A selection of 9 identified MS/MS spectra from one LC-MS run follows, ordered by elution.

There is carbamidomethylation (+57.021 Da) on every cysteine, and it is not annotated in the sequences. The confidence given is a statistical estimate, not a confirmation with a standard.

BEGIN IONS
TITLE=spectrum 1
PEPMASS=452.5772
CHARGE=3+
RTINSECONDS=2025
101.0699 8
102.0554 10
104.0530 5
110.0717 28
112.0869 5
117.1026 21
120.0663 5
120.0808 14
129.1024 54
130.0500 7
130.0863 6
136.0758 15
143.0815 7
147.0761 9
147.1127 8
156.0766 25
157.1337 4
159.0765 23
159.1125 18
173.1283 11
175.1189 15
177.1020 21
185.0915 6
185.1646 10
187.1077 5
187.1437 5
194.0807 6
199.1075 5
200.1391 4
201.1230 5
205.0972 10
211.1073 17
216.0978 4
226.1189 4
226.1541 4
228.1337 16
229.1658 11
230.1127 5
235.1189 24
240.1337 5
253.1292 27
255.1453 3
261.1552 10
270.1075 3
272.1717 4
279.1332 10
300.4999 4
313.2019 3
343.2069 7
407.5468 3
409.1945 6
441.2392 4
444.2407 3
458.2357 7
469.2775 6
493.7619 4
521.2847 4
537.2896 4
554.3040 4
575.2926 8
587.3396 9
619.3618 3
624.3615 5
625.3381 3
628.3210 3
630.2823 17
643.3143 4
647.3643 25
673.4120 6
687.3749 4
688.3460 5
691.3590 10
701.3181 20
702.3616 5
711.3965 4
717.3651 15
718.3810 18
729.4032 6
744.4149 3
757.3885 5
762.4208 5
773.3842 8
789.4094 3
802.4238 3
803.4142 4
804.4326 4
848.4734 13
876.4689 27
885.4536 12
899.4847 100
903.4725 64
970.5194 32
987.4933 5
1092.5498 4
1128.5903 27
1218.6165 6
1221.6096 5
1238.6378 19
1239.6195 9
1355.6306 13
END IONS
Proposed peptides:
  VQSAAPARPGPAPH | 0.99
Elemental formula: C59H94N20O17; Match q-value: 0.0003; Precursor neutral mass: 1354.710 Da; Order not fixed by the main ion series: V1-Q2, A7-R8, P9-A12
Interpreted peaks: 101.0699 imm Q; 110.0717 imm H; 112.0869 imm R-NH3; 156.0766 y1; 200.1391 a2; 211.1073 b2-NH3; 226.1189 internal GPA; 228.1337 b2; 230.1127 internal SAA; 235.1189 y2-H2O; 240.1337 internal AAP; 253.1292 y2; 521.2847 y11^2; 575.2926 y6; 802.4238 y8; 899.4847 y9; 970.5194 y10; 1128.5903 y12; 1238.6378 y13-H2O; 1239.6195 y13-NH3

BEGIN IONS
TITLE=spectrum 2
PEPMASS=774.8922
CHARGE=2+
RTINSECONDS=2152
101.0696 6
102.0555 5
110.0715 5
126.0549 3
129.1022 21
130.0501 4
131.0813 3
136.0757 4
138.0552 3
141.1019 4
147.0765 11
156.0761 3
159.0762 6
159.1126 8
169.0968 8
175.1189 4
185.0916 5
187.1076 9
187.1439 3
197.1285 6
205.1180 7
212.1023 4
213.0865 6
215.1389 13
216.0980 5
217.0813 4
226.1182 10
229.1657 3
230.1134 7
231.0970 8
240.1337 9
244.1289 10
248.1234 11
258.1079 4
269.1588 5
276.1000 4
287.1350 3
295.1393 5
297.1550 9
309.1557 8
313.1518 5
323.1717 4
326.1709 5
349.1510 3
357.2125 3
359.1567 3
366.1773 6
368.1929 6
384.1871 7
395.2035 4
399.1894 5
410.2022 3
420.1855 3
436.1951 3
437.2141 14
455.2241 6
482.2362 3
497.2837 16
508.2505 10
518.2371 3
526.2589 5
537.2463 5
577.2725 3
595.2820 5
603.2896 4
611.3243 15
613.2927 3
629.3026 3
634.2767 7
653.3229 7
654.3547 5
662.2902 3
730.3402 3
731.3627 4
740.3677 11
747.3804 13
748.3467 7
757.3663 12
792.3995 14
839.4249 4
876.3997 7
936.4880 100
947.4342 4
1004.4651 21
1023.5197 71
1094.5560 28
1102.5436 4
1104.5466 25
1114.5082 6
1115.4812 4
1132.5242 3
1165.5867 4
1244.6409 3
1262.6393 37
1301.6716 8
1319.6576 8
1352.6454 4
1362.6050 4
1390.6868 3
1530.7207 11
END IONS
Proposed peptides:
  SAAGPAASPVENPRPQ | 0.99
Elemental formula: C65H105N21O23; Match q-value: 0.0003; Precursor neutral mass: 1547.770 Da; Order not fixed by the main ion series: S1-A2, P13-R14
Interpreted peaks: 101.0696 imm Q; 102.0555 imm E; 130.0501 y1-NH3; 131.0813 a2; 141.1019 internal PA-CO; 147.0765 y1; 159.0762 b2; 169.0968 internal PA; 185.0916 internal SP; 197.1285 internal PV; 212.1023 b3-H2O; 226.1182 y2-H2O; 230.1134 b3; 240.1337 internal PAA; 244.1289 y2; 287.1350 b4; 297.1550 internal AAGP; 326.1709 internal PVE; 366.1773 b5-H2O; 384.1871 b5; 437.2141 b6-H2O; 455.2241 b6; 497.2837 y4; 508.2505 b7-H2O; 526.2589 b7; 595.2820 b8-H2O; 611.3243 y5; 613.2927 b8; 653.3229 b14^2; 740.3677 y6; 839.4249 y7; 936.4880 y8; 1023.5197 y9; 1094.5560 y10; 1132.5242 b13-NH3; 1165.5867 y11; 1244.6409 y12-H2O; 1262.6393 y12; 1301.6716 y13-H2O; 1319.6576 y13

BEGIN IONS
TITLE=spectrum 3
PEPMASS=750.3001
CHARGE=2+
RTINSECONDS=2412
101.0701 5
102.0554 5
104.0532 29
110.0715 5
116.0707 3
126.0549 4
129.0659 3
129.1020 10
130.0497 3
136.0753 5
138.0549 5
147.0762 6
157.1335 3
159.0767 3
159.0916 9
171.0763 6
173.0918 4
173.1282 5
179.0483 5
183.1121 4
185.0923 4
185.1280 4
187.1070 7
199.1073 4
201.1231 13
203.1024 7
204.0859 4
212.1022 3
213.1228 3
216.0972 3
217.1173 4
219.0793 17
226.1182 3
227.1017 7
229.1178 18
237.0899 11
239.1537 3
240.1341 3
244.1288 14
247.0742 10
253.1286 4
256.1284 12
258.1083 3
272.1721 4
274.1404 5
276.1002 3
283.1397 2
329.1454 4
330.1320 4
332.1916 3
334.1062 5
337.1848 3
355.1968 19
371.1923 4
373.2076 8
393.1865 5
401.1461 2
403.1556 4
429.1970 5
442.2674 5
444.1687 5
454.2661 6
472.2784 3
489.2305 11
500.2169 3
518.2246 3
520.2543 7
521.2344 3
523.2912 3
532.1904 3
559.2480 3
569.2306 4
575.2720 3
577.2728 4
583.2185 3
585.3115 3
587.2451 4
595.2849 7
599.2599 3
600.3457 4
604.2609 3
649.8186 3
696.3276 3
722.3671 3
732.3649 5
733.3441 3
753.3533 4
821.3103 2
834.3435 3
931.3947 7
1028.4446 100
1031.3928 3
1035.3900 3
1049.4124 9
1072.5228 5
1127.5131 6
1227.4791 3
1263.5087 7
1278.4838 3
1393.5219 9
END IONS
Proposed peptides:
  VEMGTSSQNDVDMS | 0.90
Elemental formula: C57H94N16O27S2; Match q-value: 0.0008; Precursor neutral mass: 1498.586 Da; Order not fixed by the main ion series: V1-E2, M3-T5, S6-D10, V11-D12, M13-S14
Interpreted peaks: 101.0701 imm Q; 102.0554 imm E; 104.0532 imm M; 201.1231 a2; 219.0793 y2-H2O; 229.1178 b2; 237.0899 y2; 334.1062 y3-H2O; 500.2169 b5-H2O; 518.2246 b5; 587.2451 b6-H2O; 1031.3928 b10-H2O; 1049.4124 b10; 1263.5087 b12

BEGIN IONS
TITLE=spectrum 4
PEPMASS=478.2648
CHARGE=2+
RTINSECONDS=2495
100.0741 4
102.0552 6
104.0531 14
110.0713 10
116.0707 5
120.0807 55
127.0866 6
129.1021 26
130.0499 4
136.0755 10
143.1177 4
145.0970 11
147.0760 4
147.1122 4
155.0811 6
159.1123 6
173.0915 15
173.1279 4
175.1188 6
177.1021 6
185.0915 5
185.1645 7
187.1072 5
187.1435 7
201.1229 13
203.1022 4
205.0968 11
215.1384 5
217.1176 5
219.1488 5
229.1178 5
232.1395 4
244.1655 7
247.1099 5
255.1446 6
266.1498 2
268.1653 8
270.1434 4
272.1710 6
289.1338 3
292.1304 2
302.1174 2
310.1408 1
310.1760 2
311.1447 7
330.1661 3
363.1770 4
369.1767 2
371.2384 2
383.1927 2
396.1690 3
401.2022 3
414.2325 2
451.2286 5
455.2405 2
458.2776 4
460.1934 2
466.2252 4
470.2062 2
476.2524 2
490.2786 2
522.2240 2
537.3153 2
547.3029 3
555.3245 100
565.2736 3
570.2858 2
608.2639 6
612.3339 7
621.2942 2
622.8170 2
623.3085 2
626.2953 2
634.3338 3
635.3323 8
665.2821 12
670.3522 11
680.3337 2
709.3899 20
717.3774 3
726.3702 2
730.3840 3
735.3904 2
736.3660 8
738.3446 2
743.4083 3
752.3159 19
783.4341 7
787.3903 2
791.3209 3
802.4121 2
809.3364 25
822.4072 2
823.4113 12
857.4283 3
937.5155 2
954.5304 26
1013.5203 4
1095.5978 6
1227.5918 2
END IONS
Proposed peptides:
  ATLDPSVPR | 0.90
Elemental formula: C41H70N12O14; Precursor neutral mass: 954.515 Da; Order not fixed by the main ion series: A1-T2, P5-S6
Interpreted peaks: 145.0970 a2; 155.0811 b2-H2O; 173.0915 b2; 175.1188 y1; 255.1446 y2-NH3; 268.1653 b3-H2O; 272.1710 y2; 330.1661 internal TLD; 371.2384 y3; 383.1927 b4-H2O; 401.2022 b4; 537.3153 y5-H2O; 555.3245 y5; 670.3522 y6; 783.4341 y7

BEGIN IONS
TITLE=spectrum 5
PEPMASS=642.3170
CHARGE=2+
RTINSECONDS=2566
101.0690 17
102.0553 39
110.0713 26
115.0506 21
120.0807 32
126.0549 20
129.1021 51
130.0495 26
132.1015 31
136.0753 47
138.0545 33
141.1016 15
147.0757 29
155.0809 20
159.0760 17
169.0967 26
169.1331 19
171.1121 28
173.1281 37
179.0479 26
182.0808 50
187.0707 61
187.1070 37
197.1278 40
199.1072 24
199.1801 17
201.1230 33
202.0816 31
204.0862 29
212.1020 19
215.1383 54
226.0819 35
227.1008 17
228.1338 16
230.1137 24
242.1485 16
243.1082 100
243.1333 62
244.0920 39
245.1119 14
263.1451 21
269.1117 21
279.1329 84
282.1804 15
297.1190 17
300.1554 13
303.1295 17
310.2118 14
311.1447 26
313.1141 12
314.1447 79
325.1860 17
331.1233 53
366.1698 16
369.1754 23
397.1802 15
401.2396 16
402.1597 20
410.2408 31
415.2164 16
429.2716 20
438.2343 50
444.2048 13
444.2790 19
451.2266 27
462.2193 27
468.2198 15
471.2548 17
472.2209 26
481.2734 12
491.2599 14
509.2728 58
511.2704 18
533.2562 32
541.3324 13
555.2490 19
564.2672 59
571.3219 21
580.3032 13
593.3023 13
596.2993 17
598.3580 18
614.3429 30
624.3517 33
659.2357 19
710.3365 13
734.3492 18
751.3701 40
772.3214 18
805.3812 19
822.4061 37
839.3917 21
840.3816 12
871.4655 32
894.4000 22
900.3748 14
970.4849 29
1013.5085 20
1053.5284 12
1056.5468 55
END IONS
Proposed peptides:
  NQAPSGPVASGGEL | 0.90
Elemental formula: C53H86N16O21; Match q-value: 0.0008; Precursor neutral mass: 1282.619 Da; Order not fixed by the main ion series: N1-Q2, P4-G6, P7-V8, S10-E13
Interpreted peaks: 101.0690 imm Q; 102.0553 imm E; 132.1015 y1; 202.0816 internal SGG; 226.0819 b2-NH3; 243.1082 b2; 243.1333 y2-H2O; 244.0920 internal GGE; 297.1190 b3-NH3; 300.1554 y3-H2O; 314.1447 b3; 325.1860 internal GPVA; 331.1233 internal SGGE; 438.2343 internal PSGPV; 444.2048 y5-H2O; 462.2193 y5; 509.2728 internal PSGPVA; 533.2562 y6; 555.2490 b6; 734.3492 b8-NH3; 751.3701 b8; 805.3812 b9-NH3; 822.4061 b9; 970.4849 y11

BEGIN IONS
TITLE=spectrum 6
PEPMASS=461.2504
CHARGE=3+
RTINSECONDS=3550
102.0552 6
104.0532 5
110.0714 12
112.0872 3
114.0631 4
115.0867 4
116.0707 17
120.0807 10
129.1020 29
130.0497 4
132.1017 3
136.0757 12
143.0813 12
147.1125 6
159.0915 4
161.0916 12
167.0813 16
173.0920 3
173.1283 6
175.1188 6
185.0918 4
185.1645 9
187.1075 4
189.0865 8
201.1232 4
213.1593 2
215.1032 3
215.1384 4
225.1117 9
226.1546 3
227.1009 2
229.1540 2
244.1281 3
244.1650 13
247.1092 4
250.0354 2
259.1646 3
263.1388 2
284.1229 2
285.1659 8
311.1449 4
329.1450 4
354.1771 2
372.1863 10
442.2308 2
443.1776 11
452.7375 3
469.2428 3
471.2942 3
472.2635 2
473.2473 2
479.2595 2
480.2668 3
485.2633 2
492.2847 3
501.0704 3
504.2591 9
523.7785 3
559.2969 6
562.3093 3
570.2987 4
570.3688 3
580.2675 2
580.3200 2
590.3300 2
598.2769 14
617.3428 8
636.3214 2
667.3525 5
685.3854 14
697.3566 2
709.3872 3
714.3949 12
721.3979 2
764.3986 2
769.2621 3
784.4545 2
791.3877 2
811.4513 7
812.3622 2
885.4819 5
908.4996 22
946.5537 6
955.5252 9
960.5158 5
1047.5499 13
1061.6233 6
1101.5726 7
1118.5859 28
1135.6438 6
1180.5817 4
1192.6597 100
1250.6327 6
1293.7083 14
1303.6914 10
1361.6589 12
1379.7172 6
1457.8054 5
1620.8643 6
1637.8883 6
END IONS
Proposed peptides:
  KGEGPEVDVNLPK | 0.90
Elemental formula: C60H100N16O21; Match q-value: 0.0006; Precursor neutral mass: 1380.729 Da; Order not fixed by the main ion series: K1-G4, N10-L11
Interpreted peaks: 102.0552 imm E; 129.1020 y1-H2O; 147.1125 y1; 226.1546 y2-H2O; 244.1650 y2; 354.1771 b4-H2O; 372.1863 b4; 469.2428 b5; 471.2942 y4; 570.3688 y5; 580.2675 b6-H2O; 598.2769 b6; 685.3854 y6; 697.3566 b7; 784.4545 y7

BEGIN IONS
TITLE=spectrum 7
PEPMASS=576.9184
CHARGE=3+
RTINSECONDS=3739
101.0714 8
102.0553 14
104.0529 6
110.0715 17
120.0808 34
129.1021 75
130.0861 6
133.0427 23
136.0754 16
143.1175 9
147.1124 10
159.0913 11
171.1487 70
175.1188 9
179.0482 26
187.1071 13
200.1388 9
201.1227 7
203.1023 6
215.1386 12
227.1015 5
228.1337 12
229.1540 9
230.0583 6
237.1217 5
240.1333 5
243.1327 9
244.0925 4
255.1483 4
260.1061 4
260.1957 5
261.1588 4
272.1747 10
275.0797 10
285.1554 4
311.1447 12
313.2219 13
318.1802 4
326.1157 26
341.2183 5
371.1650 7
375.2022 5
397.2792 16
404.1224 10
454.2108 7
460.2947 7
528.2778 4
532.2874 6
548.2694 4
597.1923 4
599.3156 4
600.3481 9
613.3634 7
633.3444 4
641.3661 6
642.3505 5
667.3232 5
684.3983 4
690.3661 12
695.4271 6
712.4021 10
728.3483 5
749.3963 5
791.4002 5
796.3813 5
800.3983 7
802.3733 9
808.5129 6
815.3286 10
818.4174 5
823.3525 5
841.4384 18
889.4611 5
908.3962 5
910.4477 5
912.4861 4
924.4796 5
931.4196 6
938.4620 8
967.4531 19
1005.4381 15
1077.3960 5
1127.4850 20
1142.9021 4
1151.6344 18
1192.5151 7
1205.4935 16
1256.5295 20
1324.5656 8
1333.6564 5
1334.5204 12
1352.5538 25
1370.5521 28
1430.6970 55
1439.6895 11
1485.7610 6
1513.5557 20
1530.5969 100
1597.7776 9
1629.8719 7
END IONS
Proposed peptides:
  VVCNECGNRWKFC | 0.99
Elemental formula: C72H109N23O21S3; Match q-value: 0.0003; Precursor neutral mass: 1727.733 Da; Order not fixed by the main ion series: G7-N8, R9-W10
Interpreted peaks: 102.0553 imm E; 120.0808 imm F; 133.0427 imm C(cam); 159.0913 imm W; 171.1487 a2; 179.0482 y1; 326.1157 y2; 404.1224 internal CNE; 454.2108 y3; 796.3813 y5; 815.3286 y12^2; 967.4531 y7; 1127.4850 y8; 1256.5295 y9; 1352.5538 y10-H2O; 1370.5521 y10; 1513.5557 y11-NH3; 1530.5969 y11

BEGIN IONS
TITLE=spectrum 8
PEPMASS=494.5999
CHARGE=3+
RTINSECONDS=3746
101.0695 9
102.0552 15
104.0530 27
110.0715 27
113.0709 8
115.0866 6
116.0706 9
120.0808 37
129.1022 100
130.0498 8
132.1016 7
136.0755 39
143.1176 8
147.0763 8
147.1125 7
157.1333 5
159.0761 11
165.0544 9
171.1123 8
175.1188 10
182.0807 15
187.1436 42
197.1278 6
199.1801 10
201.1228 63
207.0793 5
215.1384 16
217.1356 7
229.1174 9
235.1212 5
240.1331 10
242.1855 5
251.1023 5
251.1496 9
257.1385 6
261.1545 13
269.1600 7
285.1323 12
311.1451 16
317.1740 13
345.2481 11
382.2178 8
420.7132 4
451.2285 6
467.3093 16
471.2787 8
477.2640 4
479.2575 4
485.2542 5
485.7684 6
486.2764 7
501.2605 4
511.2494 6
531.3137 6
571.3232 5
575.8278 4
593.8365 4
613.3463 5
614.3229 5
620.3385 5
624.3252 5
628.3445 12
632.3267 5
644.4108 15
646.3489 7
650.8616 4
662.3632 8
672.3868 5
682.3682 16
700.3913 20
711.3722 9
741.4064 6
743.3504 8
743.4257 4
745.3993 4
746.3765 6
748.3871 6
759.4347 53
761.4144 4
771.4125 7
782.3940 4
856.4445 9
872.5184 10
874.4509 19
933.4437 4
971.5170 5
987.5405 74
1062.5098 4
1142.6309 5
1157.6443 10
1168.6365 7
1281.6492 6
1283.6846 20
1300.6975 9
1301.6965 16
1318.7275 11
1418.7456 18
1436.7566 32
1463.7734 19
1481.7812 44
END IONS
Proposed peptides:
  GTWRKAASLKSNY | 0.99
Elemental formula: C66H104N20O19; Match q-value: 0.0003; Precursor neutral mass: 1480.778 Da; Order not fixed by the main ion series: G1-T2, W3-R4, K5-A6, K10-S11
Interpreted peaks: 136.0755 imm Y; 159.0761 b2; 182.0807 y1; 477.2640 b9-H2O^2; 486.2764 b9^2; 501.2605 b4; 511.2494 y4; 593.8365 b11^2; 624.3252 y5; 650.8616 b12^2; 662.3632 y11^2; 682.3682 b6-H2O; 700.3913 b6; 711.3722 y6; 743.4257 a7; 771.4125 b7; 782.3940 y7; 1168.6365 b11-H2O; 1283.6846 b12-NH3; 1300.6975 b12; 1481.7812 precursor

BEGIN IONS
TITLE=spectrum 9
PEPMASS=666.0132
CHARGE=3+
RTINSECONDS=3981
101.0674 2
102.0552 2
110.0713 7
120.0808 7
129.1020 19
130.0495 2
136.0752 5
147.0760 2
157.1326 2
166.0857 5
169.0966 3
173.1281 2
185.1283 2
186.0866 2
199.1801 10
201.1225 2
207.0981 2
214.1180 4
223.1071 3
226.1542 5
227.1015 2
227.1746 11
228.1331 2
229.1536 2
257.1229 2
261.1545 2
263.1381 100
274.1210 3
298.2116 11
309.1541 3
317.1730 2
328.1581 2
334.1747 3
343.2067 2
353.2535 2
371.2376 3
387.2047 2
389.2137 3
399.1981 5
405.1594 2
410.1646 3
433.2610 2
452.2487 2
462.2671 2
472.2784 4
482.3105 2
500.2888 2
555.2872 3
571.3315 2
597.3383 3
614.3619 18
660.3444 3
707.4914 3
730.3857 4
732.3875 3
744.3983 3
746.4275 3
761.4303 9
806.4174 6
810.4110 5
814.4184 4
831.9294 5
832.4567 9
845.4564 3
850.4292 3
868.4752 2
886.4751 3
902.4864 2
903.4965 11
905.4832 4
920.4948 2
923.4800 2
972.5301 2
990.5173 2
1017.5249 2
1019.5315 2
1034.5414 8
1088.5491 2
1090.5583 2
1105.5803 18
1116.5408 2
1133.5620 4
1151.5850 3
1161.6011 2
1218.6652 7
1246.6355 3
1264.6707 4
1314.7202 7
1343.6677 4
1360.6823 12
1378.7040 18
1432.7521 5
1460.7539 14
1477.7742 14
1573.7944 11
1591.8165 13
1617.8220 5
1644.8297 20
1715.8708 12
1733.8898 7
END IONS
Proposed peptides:
  QAGTSKPLHSSGINVNAAPF | 0.99
Elemental formula: C87H138N26O28; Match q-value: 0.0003; Precursor neutral mass: 1995.018 Da; Order not fixed by the main ion series: Q1-G3, T4-H9, S10-G12
Interpreted peaks: 110.0713 imm H; 120.0808 imm F; 166.0857 y1; 169.0966 internal AP; 186.0866 internal NA; 214.1180 internal NV; 226.1542 internal KP; 228.1331 internal IN; 257.1229 b3; 263.1381 y2; 328.1581 internal NVN; 334.1747 y3; 387.2047 y4-H2O; 399.1981 internal NVNA; 555.2872 b6-H2O; 660.3444 precursor-NH3^3; 730.3857 b15-H2O^2; 831.9294 b17^2; 845.4564 y8; 920.4948 b9; 1133.5620 b12-H2O; 1151.5850 b12; 1264.6707 b13; 1360.6823 b14-H2O; 1378.7040 b14; 1460.7539 b15-NH3; 1477.7742 b15; 1573.7944 b16-H2O; 1591.8165 b16; 1644.8297 b17-H2O; 1715.8708 b18-H2O; 1733.8898 b18

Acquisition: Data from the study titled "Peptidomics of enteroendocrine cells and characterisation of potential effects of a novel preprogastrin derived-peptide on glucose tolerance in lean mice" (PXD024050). organism=Mus musculus. Peptidomics of mouse enteroendocrine cells (FACS-purified NeuroD1/YFP-positive cells), gastrointestinal tissue and primary intestinal culture supernatants to identify novel gut-derived peptides. Designs include regional comparison along the gut, basal versus forskolin/IBMX/glucose-stimulated secretion, and lean versus high fat diet-fed mice. Selected candidate peptides were then tested in vivo for effects on glucose tolerance. FACS-sorted cells or tissue homogenised in 6 M guanidine HCl, 80% acetonitrile precipitation, HLB µElution SPE, reduction and alkylation; nano-flow LC-MS/MS on Q Exactive Plus, data-dependent acquisition, PEAKS identification. The peptides were not produced by a protease digestion step.